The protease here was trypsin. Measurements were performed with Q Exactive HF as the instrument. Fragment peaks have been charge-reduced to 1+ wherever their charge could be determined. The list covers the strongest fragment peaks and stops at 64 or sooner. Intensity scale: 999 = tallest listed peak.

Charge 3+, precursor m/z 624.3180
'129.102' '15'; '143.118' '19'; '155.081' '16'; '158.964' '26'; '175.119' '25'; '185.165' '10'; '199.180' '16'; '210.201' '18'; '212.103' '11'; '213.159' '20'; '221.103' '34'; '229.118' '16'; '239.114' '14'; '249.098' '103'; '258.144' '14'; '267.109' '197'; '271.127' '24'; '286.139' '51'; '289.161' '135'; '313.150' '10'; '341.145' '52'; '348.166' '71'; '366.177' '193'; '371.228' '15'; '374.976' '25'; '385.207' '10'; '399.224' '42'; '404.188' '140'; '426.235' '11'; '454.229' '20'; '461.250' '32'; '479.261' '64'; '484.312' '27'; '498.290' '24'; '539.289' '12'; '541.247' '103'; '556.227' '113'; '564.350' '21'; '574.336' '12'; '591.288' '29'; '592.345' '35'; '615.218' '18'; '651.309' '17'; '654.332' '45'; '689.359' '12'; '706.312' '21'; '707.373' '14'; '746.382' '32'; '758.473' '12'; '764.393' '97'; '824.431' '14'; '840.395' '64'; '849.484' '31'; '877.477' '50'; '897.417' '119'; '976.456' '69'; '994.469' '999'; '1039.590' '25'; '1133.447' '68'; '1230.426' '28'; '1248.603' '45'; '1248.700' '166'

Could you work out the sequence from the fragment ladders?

In neutral form, the 3+ precursor at m/z 624.3180 has a mass of 1869.932 Da.

Stepping through the y ions from the C-terminus, beginning from water plus a proton (19.018):
y1 175.119: +156.101 = R
y 289.161: +114.042 = possibly N, or G + G
y 404.188: +115.027 = possibly D
y 541.247: +137.059 = H
y 654.332: +113.085 = L/I
y 840.395: +186.063 = a gap, perhaps W, or A + D, or E + G
y 897.417: +57.022 = G
y 994.469: +97.052 = P
Step from the last y ion to MH+: 876.47 = a gap that this step does not resolve

The b ions, taken from the N-terminus, build up from a proton (1.007):
b2 267.109: +266.102 = a gap, perhaps E + H
b3 366.177: +99.068 = V
b4 479.261: +113.084 = L/I
b5 592.345: +113.084 = L/I
b6 707.373: +115.028 = D
b7 764.393: +57.020 = G
b8 877.477: +113.084 = L/I

So far the sequence reads [266.102]VLLDGLPG[186.063]LH[115.027][114.042]R, with masses in place of the unread parts. L is written for L/I.

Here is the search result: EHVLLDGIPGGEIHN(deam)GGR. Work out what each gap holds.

The gap of 266.102 is EH, calculated 266.102.
The gap of 186.063 is GE, calculated 186.064.
The gap of 115.027 is N(deam), calculated 115.027.
The gap of 114.042 is GG, calculated 114.043.
Whole peptide: calculated 1869.933 Da, measured 1869.932.

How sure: firm
Annotated peaks:
- y1, 175.119
- y3, 289.161
- y4, 404.188
- y5, 541.247
- y5^2, 271.127
- y6, 654.332
- y8, 840.395
- y9, 897.417
- y10, 994.469
- b2, 267.109
- b3, 366.177
- b4, 479.261
- b5, 592.345
- b6, 707.373
- b7, 764.393
- b8, 877.477
- y10-H2O, 976.456
- b2-H2O, 249.098
- b3-H2O, 348.166
- b4-H2O, 461.250
- b5-H2O, 574.336
- b6-H2O, 689.359
- b7-H2O, 746.382
- a2, 239.114
- a5, 564.350
- a8, 849.484
- int PG, 155.081
- int VL-CO, 185.165
- int PGG, 212.103
- int VL, 213.159
- int LD, 229.118
- int LDG, 286.139
- int PGGE, 341.145
- int LLDG, 399.224
- int PGGEI, 454.229
- int PGGEIH, 591.288